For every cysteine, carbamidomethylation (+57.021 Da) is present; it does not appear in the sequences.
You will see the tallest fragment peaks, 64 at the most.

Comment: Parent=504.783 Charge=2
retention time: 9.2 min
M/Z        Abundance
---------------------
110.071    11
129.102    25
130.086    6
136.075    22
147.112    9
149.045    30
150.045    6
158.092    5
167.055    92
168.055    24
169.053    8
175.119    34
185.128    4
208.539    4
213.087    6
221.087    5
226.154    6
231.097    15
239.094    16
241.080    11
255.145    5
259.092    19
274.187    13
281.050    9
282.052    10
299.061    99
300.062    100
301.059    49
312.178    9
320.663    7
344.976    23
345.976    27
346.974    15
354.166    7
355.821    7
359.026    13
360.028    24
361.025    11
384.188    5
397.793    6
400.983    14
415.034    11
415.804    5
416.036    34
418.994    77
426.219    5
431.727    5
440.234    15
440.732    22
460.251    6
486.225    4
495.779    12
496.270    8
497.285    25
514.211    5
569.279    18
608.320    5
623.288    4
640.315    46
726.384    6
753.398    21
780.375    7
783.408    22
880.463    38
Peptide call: KPGTQPGAPR, 99%
Modifications: none | Formula: C43H73N15O13 | Calculated monoisotopic mass: 1007.5512 Da | Intensity explained: 16% | Bonds covered: 5 of 9 | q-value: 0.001 | Residues whose order the peaks leave open: T4-Q5, P6-P9
Peak annotations: 158.09: y_1-NH3, 175.12: y_1, 226.15: b_2, 255.15: y_2-NH3, 431.73: y_9-H2O++, 440.73: y_9++, 495.78: p-H2O++, 496.27: p-NH3++, 497.29: y_5, 608.32: y_6-NH3, 726.38: y_7, 783.41: y_8, 880.46: y_9

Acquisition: Proteins were digested with trypsin. Acquisition: HCD on Q Exactive.